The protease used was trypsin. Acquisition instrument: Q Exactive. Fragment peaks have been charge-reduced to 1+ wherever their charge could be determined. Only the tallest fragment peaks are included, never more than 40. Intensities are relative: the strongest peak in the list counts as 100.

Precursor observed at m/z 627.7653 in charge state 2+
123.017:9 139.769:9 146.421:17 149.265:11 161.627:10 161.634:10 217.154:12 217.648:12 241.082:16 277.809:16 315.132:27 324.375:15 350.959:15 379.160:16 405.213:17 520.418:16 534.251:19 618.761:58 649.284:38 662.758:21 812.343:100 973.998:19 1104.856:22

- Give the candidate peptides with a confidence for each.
  1) QEGQYDETER 0.99

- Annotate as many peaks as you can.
  241.082 is b(2)-NH3 | 315.132 is b(3) | 405.213 is y(3) | 534.251 is y(4) | 618.761 is prec-H2O 2+ | 649.284 is y(5) | 812.343 is y(6)